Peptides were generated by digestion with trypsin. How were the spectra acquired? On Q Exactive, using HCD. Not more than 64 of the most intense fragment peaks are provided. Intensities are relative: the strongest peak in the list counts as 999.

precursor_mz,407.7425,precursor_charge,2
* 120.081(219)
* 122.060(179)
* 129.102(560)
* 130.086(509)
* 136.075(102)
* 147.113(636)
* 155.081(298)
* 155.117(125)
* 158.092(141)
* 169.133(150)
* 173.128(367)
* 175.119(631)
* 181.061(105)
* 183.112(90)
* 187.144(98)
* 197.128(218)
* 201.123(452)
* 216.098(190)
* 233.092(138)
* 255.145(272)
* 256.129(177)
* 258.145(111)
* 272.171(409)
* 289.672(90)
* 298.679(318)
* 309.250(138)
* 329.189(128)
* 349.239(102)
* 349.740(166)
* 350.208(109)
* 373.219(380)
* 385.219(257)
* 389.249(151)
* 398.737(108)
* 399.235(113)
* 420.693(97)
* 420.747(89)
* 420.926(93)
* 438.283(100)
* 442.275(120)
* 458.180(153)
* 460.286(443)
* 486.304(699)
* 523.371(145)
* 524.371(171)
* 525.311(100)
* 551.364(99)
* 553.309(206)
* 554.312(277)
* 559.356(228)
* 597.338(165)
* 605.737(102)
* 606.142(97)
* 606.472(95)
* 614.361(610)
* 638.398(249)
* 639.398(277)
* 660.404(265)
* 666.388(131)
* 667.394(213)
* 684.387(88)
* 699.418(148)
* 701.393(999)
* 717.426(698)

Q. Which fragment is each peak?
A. 155.081 b2 | 158.092 y1-NH3 | 175.119 y1 | 256.129 b3 | 258.145 int. GTV | 350.208 y7-H2O(2+) | 389.249 y3 | 398.737 prec-H2O(2+) | 442.275 y4-H2O | 460.286 y4 | 559.356 y5 | 660.404 y6 | 699.418 y7-H2O | 717.426 y7

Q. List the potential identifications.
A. PGTVATLR
Estimated confidence: high, 99%
Not ruled out: none in contention

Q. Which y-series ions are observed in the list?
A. y1, y3, y4, y5, y6 and y7.

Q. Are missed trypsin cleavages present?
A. It has none.

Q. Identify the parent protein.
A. Transmembrane protein 198 (TMEM198, Q66K66), residues 2 to 9.